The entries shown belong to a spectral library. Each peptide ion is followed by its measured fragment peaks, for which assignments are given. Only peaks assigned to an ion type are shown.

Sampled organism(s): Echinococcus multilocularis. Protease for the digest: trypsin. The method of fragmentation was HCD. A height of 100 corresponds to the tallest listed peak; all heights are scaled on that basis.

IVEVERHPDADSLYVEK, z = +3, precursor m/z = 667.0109
147.11/40.9 = y1
185.17/100.0 = a2
201.12/10.7 = internal SL
213.09/7.3 = internal PD
213.16/35.6 = b2
229.12/10.8 = internal VE
235.12/15.6 = internal HP
258.15/43.1 = y2-H2O
276.15/26.2 = y2
342.20/8.4 = b3
375.22/21.9 = y3
399.15/5.9 = internal PDAD
520.28/6.5 = y4-H2O
538.29/18.8 = y4
599.26/6.4 = internal PDADSL
631.31/14.8 = b11++
674.83/24.7 = b12++
722.37/14.4 = b13-H2O++
722.86/12.5 = b13-NH3++
726.42/13.6 = b6
731.37/11.0 = b13++
738.40/12.6 = y6
771.35/9.0 = y13-NH3++
779.88/5.8 = y13++
812.90/7.1 = b14++
829.41/11.7 = y14++
835.48/6.1 = a7
853.43/5.0 = y7
863.46/21.5 = b7
884.93/10.5 = y15-H2O++
885.42/12.4 = y15-NH3++
893.94/41.8 = y15++
924.47/12.9 = y8
943.47/16.6 = y16++
1039.49/6.7 = y9
1136.54/11.3 = y10
Estimated confidence: 0.99

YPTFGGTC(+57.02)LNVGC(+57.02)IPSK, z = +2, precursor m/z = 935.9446
129.10/12.3 = y1-H2O
130.09/8.8 = y1-NH3
133.04/7.1 = C(cam) immonium
136.08/21.0 = Y immonium
147.11/18.4 = y1
157.10/3.6 = internal VG
171.11/8.0 = internal PT-CO
181.10/6.9 = internal PT-H2O
185.09/5.8 = internal PS
199.11/9.6 = internal PT
200.14/7.3 = internal LN-CO
211.15/2.0 = internal IP
214.12/2.3 = internal NV
216.13/6.4 = y2-H2O
218.06/2.7 = internal GC(+57.02)
228.13/5.2 = internal LN
233.13/18.9 = a2
234.14/17.4 = y2
261.12/15.6 = b2
274.12/2.7 = internal C(+57.02)L
313.19/8.1 = y3-H2O
328.17/6.0 = internal PTF-H2O
331.20/100.0 = y3
344.16/11.3 = b3-H2O
346.18/3.4 = internal PTF
362.17/12.0 = b3
388.16/2.2 = internal C(+57.02)LN
444.28/6.8 = y4
491.23/3.0 = b4-H2O
548.25/3.1 = b5-H2O
604.32/3.4 = y5
661.33/22.5 = y6
760.40/7.0 = y7
854.40/3.4 = y16++
874.44/8.1 = y8
884.35/2.7 = b8
979.45/2.4 = b9-H2O
987.52/5.7 = y9
997.45/2.8 = b9
1111.48/5.2 = b10
1147.55/6.8 = y10
1210.54/2.9 = b11
1248.62/2.7 = y11
1249.59/2.8 = b12-H2O
1305.62/6.3 = y12
1362.64/10.0 = y13
1509.71/7.7 = y14
1540.69/3.7 = b14
1610.76/5.1 = y15
Estimated confidence: 0.99